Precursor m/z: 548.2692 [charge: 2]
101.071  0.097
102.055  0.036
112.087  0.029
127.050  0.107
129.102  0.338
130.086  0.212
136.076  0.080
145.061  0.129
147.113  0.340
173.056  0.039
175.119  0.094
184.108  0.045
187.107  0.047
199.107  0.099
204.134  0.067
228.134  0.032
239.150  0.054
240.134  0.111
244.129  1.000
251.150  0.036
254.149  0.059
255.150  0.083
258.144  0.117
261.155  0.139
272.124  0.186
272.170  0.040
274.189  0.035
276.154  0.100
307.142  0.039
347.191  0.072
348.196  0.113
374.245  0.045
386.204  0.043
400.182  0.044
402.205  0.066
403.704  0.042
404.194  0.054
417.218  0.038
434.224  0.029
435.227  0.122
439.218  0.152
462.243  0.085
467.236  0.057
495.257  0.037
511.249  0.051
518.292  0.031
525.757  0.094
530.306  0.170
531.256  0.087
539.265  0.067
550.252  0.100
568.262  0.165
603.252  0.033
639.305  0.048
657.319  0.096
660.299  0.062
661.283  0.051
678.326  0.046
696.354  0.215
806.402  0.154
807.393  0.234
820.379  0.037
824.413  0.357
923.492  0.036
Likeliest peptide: [+57.0215]-DVQKEYEK
P(correct): 80%
Runners-up: D[+57.0215]VQKEYEK [10%]
The peaks do not settle the modification site.
From protein: Sarcolemmal membrane-associated protein (Slmap, Q3URD3) | Protein's organism: Mus musculus | Neutral mass: 1094.524 Da
Peak identities for the first candidate:
y1 147.113
y2 276.154
y3 439.218
y4 568.262
y5 696.354
y6 824.413
y7 923.492
y7++ 462.243
b1 173.056
b2 272.124
b3 400.182
b5 657.319
b6 820.379
y1-H2O 129.102
y1-NH3 130.086
y2-H2O 258.144
y4-H2O 550.252
y6-H2O 806.402
y6-NH3 807.393
y6-H2O++ 403.704
y6-NH3++ 404.194
b4-NH3 511.249
b5-H2O 639.305
a1 145.061
a2 244.129
precursor-H2O++ 539.265
internal-VQ 228.134
internal-QKE 386.204
immonium Q 101.071
immonium E 102.055
immonium Y 136.076

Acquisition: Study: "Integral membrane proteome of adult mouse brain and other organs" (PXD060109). This one is from Mus musculus. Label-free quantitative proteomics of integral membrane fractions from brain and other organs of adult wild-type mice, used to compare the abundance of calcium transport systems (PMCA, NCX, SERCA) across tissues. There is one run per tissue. The sample: genotype: wild type; material: bladder; extract: integral membrane fraction (carbonate-extracted); time: adult. For digestion, trypsin was used.